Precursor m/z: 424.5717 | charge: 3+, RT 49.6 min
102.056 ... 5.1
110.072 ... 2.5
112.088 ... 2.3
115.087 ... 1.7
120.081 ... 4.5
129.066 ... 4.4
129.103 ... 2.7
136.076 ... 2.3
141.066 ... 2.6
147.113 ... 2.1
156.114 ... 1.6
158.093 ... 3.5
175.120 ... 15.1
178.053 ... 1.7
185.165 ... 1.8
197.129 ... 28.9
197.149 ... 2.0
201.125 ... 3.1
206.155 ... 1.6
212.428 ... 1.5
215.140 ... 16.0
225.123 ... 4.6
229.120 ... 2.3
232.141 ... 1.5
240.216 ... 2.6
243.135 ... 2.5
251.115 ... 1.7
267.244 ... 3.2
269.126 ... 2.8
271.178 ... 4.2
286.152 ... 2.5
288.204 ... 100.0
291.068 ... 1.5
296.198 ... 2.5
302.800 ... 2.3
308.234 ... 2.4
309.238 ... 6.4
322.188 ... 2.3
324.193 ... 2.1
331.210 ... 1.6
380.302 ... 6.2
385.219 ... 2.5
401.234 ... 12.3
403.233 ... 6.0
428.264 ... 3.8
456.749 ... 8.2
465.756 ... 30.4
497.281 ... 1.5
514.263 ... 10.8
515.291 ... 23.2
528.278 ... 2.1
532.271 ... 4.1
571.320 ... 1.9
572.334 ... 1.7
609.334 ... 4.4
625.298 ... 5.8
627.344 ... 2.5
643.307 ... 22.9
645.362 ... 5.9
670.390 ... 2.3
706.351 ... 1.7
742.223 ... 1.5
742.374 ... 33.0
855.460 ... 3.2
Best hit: ELVERLEDLR (confidence 99%)
PTMs: none
Molecular formula: C54H94N16O19
Calculated monoisotopic mass: 1270.6881 Da
Error: +4.0 ppm
Explained intensity: 61%
Bonds covered: 8 of 9
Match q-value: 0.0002
Protein: Calcium uniporter protein (Mcu, A6K3V1)
Protein positions: 201-210
Organism: Rattus norvegicus
Measured neutral mass: 1270.693 Da
Residues the ladder does not order: E1-L2
Peak identities: y1 = 175.120, y2 = 288.204, y3 = 403.233, y4 = 532.271, y5 = 645.362, y6++ = 401.234, y7++ = 465.756, y8++ = 515.291, b2 = 243.135, b5 = 627.344, y1-NH3 = 158.093, y2-NH3 = 271.178, y3-H2O = 385.219, y4-H2O = 514.263, y7-H2O++ = 456.749, b2-H2O = 225.123, b3-H2O = 324.193, b5-H2O = 609.334, a1 = 102.056, a2 = 215.140, internal VE-CO = 201.125, internal VE = 229.120, internal ER = 286.152, internal ERLE = 528.278, R-NH3 immonium = 112.088

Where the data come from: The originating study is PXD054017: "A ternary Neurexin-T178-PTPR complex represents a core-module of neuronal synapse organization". Species listed for the study: Mus musculus and Rattus norvegicus. The enzyme used for digestion was trypsin. How were the ions fragmented? By HCD.